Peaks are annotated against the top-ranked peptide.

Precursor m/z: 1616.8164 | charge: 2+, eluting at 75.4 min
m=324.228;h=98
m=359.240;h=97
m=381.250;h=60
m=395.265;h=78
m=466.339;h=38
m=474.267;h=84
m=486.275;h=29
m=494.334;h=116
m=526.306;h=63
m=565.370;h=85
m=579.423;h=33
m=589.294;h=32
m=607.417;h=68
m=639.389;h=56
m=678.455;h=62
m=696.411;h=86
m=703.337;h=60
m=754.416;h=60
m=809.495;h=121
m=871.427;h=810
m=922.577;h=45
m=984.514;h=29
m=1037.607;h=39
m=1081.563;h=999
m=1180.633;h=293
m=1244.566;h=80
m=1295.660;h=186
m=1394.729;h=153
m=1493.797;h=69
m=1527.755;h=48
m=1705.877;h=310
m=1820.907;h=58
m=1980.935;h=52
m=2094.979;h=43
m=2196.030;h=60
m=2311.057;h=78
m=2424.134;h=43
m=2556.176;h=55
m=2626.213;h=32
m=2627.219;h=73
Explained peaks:
m/z 359.24: y3
m/z 474.27: y4
m/z 589.29: y5
m/z 703.34: y6
m/z 871.43: y8
m/z 984.51: y9
m/z 1081.56: y10
m/z 1180.63: y11
m/z 1295.66: y12
m/z 1394.73: y13
m/z 1493.80: y14
m/z 1705.88: y16
m/z 1820.91: y17
m/z 1980.94: y18
m/z 2094.98: y19
m/z 2196.03: y20
m/z 2311.06: y21
m/z 2424.13: y22
m/z 2626.21: y24
m/z 381.25: b4
m/z 494.33: b5
m/z 607.42: b6
m/z 678.46: b7
m/z 809.50: b8
m/z 922.58: b9
m/z 1037.61: b10
m/z 1527.76: b14
m/z 466.34: a5
m/z 579.42: a6
m/z 324.23: internal IPI
m/z 395.27: internal PIIA
m/z 526.31: internal PIIAM
m/z 639.39: internal PIIAML
m/z 2627.22: y24 M+1
Ranked matches:
#1 LGIPIIAMLDTNC[Carbamidomethyl]DPDVVDVPIPANDDAIR, probability 99%
Modified residues: carbamidomethylation on C13
Formula: C140H230N36O47S2
Calculated mass: 3231.6156 Da
Precursor mass error: +0.8 ppm
Explained intensity: 92%
Backbone bonds with an ion: 22 of 29
From protein: Small ribosomal subunit protein uS2 (rpsB, P74071)
Position in protein: 179-208
Neutral mass: 3231.618 Da
Residues the ladder does not order: L1-P4, P15-D16, P23-A24, A28-R30

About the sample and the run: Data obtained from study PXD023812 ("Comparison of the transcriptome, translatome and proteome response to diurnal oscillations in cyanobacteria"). organism=Synechocystis sp. PCC 6803 substr. GT-I. Digested with trypsin. How were the spectra acquired? On Q Exactive HF, using HCD.